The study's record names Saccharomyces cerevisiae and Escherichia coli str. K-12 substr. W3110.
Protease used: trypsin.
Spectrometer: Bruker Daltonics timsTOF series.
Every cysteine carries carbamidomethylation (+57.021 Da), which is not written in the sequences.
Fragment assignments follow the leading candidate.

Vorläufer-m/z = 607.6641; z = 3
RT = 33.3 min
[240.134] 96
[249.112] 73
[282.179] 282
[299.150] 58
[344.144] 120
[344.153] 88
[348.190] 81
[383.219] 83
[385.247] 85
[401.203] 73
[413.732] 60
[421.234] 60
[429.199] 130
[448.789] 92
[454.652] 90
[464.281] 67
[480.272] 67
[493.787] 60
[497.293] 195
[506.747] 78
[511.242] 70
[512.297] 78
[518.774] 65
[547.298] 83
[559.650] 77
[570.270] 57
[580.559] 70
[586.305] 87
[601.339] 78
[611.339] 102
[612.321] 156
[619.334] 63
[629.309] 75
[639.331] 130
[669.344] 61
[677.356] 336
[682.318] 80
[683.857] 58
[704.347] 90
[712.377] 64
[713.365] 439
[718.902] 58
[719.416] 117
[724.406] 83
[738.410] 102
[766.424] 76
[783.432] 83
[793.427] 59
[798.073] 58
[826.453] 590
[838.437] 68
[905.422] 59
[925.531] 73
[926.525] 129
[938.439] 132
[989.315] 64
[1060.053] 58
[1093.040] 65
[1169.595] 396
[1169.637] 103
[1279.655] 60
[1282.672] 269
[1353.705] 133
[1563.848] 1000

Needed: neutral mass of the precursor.
Subtract 1.00728 from the m/z and multiply the result by 3: 1819.970 Da.

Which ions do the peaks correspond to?
240.134 is b3-H2O; 282.179 is int(PIA); 344.144 is int(DEV); 348.190 is y6-H2O(2+); 413.732 is y7(2+); 429.199 is int(ALDE); 480.272 is y4-NH3; 497.293 is y4; 518.774 is y9-H2O(2+); 559.650 is y15(3+); 612.321 is y5; 639.331 is int(PIALDE); 677.356 is y12(2+); 713.365 is y6; 826.453 is y7; 925.531 is y8; 1169.595 is y10; 1282.672 is y11; 1353.705 is y12; 1563.848 is y14

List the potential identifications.
* GSLPIALDEVITDGHKR - almost certain, 99%